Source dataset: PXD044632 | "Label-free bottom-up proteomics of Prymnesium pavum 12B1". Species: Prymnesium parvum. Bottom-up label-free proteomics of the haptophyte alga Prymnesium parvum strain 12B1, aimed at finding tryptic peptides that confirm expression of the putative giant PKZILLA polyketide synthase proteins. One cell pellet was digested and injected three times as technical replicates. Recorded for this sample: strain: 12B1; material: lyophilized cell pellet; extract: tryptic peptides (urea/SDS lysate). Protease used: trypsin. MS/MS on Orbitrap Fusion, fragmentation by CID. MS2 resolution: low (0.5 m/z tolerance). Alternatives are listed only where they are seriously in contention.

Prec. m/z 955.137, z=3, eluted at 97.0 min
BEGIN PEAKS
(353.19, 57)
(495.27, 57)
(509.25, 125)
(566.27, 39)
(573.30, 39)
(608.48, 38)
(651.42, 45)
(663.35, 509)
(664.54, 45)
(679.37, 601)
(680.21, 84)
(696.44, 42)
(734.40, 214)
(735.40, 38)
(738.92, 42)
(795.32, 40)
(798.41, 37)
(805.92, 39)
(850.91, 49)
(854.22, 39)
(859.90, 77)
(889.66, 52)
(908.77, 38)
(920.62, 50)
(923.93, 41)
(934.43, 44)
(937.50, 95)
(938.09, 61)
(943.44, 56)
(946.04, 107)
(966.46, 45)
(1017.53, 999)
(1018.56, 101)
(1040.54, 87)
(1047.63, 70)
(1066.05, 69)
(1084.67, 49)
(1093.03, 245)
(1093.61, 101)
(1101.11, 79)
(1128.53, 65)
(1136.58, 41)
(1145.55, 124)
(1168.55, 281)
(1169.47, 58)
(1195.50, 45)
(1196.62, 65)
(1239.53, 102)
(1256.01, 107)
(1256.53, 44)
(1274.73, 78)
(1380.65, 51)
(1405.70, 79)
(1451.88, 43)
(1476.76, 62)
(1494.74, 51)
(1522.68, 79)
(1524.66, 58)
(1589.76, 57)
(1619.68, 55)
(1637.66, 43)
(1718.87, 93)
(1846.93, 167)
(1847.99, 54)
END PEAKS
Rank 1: ALPAPSAAPGTLGDGEALEQPDAAPDYLR (very high, 99%)
Bonds covered: 13 of 28; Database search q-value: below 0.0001; Order not fixed by the main ion series: A1-A4, P5-A7, P9-T11, G13-E16, P21-A23, D26-R29
What each peak is:
- 353.19: b4+
- 509.25: y9++ or a6+
- 566.27: y4+
- 573.30: y10++
- 608.48: b7+
- 651.42: a8+
- 663.35: y5+
- 664.54: y5+ isotope
- 679.37: b8+
- 680.21: b8+ isotope
- 734.40: y6+
- 735.40: y6+ isotope
- 738.92: b17++
- 850.91: b19-H2O++
- 859.90: b19++
- 923.93: b20++
- 934.43: b11+
- 1017.53: y9+
- 1018.56: y9+ isotope
- 1047.63: b12+
- 1093.03: y21++
- 1101.11: b24++
- 1145.55: y10+
- 1256.01: y25++
- 1274.73: y11+
- 1405.70: b16+
- 1476.76: b17+
- 1589.76: b18+
- 1718.87: b19+
- 1846.93: b20+
- 1847.99: b20+ isotope